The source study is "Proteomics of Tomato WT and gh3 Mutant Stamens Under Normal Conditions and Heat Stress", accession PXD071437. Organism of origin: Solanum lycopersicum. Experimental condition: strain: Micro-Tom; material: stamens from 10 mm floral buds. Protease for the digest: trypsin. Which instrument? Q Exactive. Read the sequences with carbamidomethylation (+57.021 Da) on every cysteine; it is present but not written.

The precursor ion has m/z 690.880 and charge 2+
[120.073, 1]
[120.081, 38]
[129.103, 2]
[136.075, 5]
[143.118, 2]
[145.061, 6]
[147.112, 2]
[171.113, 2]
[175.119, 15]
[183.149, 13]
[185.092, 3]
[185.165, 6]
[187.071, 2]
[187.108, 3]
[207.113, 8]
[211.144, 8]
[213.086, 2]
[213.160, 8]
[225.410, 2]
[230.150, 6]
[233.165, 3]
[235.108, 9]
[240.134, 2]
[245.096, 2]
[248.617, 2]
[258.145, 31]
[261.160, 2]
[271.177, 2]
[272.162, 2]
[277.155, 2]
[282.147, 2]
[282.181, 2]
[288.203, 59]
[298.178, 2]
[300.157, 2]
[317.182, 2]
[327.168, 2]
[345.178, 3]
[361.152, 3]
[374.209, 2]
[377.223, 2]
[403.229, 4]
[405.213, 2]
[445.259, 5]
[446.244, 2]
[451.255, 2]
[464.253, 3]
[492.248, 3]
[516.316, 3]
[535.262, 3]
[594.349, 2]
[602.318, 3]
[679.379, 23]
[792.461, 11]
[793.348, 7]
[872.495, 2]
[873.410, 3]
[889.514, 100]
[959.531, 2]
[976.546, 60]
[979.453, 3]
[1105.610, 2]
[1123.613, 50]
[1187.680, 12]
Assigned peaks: Imm-F 120.081, Imm-Y 136.075, internal GI-CO 143.118, b2+ 145.061, internal GI 171.113, y1+ 175.119, internal PI-CO 183.149, internal SP 185.092, internal FS-CO 207.113, internal PI 211.144, a3+ 230.150, internal IF-CO 233.165, internal FS 235.108, b3-H2O+ 240.134, b3+ 258.145, internal IF 261.160, y2-NH3+ 271.177, internal IY 277.155, y2+ 288.203, internal SPI 298.178, internal PIY 374.209, y3+ 403.229, b4+ 405.213, y7++ 445.259, a5+ 464.253, b5+ 492.248, y4+ 516.316, internal PIYID 602.318, y5+ 679.379, y6+ 792.461, y7-NH3+ 872.495, y7+ 889.514, y8+ 976.546, y9-H2O+ 1105.610, y9+ 1123.613
Best candidate: SGIFSPIYIDLR, 99%
PTMs: none | Molecular formula: C65H101N15O18 | Monoisotopic mass: 1379.7449 Da | Cleavages seen: 10 of 11 | Source protein: Uridine 5'-monophosphate synthase (LOC101244927, A0A3Q7J0E0) | Observed mass: 1379.745 Da | Residues whose order the peaks leave open: S1-G2